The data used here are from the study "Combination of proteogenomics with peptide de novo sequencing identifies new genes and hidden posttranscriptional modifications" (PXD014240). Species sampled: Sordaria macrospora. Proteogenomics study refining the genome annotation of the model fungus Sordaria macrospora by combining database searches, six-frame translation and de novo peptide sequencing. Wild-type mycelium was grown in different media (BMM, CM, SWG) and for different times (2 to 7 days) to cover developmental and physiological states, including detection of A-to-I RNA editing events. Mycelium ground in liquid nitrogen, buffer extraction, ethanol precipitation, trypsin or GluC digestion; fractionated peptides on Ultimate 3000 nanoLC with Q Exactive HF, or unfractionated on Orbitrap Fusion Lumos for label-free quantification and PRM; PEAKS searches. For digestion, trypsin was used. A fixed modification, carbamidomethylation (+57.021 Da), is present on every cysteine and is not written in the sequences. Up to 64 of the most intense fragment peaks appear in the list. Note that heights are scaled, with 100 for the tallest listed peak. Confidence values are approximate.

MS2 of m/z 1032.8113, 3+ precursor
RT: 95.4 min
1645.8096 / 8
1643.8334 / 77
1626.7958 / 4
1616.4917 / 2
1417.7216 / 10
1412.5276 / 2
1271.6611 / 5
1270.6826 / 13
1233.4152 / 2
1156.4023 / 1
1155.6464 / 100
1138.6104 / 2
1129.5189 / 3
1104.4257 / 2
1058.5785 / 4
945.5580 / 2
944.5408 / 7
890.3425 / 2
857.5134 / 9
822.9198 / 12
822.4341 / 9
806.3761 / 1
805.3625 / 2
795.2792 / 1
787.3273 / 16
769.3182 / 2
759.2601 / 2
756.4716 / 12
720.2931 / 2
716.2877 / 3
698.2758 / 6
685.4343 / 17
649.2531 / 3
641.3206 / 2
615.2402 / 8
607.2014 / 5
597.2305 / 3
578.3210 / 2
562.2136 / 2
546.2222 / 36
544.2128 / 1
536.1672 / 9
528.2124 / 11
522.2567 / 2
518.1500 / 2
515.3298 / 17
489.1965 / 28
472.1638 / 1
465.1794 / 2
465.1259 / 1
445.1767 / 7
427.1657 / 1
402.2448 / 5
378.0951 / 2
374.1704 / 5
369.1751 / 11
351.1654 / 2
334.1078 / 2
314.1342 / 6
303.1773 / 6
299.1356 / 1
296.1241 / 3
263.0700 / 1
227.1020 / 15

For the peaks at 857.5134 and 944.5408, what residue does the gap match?
Gap 87.0274: serine (S), residue mass 87.0320.

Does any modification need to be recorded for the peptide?
Yes; cyclisation to pyroglutamate on the N-terminus and oxidation on M12.

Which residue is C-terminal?
It is arginine (R).

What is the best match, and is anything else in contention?
(pyro)-QTTMTSTASDDM(ox)AIPEFDPNSTAGILVQR (99%)

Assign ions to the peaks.
internal PE at 227.1020; internal DM(ox) at 263.0700; b3-H2O at 296.1241; internal PNS at 299.1356; y2 at 303.1773; b3 at 314.1342; internal DM(ox)A at 334.1078; internal PEF at 374.1704; internal DDM(ox) at 378.0951; y3 at 402.2448; b4-H2O at 427.1657; b4 at 445.1767; internal SDDM(ox) at 465.1259; internal PEFD at 489.1965; y4 at 515.3298; b5-H2O at 528.2124; b5 at 546.2222; y11(2+) at 578.3210; b6-H2O at 615.2402; y6 at 685.4343; b7-H2O at 716.2877; y7 at 756.4716; b8-H2O at 787.3273; y8 at 857.5134; y9 at 944.5408; b11-H2O at 1104.4257; y11-NH3 at 1138.6104; y11 at 1155.6464; y12 at 1270.6826; y15-NH3 at 1626.7958; y15 at 1643.8334

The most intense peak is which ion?
m/z 1155.6464 is assigned as y11, that is, the last 11 residues (PNSTAGILVQR), charge 1+.

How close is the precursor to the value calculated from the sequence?
The m/z should be 1032.8094 in theory, so the error is +1.8 ppm.

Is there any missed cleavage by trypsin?
No, none.

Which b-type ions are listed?
b3, b4 and b5.